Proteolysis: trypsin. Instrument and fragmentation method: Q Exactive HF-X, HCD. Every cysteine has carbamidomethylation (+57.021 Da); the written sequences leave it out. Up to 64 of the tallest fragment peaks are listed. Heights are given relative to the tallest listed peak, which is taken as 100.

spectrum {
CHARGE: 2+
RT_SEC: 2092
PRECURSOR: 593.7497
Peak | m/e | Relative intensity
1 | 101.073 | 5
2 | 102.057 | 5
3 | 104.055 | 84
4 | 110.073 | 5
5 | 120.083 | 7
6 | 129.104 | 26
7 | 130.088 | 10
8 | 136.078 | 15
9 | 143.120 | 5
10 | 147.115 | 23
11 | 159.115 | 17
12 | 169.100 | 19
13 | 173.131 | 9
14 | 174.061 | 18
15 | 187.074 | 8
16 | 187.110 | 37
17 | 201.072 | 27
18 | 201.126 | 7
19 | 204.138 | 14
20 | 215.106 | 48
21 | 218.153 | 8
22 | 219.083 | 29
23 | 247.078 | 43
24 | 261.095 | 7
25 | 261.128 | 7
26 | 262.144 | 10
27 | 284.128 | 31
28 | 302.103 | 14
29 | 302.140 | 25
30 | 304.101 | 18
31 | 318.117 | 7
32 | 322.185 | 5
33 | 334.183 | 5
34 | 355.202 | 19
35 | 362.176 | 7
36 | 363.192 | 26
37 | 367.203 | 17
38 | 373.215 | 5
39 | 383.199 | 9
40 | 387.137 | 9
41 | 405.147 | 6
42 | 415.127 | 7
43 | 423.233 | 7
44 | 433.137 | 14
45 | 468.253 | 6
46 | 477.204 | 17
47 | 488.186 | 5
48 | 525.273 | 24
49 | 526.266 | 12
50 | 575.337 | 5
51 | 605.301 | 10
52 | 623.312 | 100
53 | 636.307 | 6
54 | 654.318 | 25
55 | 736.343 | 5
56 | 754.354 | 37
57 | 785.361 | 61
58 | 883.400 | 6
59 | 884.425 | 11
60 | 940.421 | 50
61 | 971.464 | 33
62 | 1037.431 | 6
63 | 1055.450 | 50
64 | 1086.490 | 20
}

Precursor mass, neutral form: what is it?
A neutral mass of 1185.485 Da follows from (m/z − 1.00728) × 2.

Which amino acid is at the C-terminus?
Residue: lysine (K).

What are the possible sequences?
MDGEMPYTDK - near certain, 99%

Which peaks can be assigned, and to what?
y1: 147.12
y2: 262.14
y3: 363.19
y5: 623.31
y6: 754.35
y7: 883.40
y8: 940.42
y9: 1055.45
b2: 247.08
b3: 304.10
y1-H2O: 129.10
y1-NH3: 130.09
y5-H2O: 605.30
y6-H2O: 736.34
y9-H2O: 1037.43
a2: 219.08
internal GE: 187.07
internal EM: 261.10
internal PY: 261.13
internal DGE: 302.10
internal GEM: 318.12
internal PYT: 362.18
internal PYTD: 477.20
imm. E: 102.06
imm. M: 104.06
imm. Y: 136.08
Looks chimeric with: VDSVMEGTYGK, 2+, precursor 593.29. Ions: y2 204.14, b2 215.11, b3 302.14, y3 367.20, y4 468.25, y5 525.27, y6 654.32, y7 785.36, y8 884.43, y9 971.46, y10 1086.49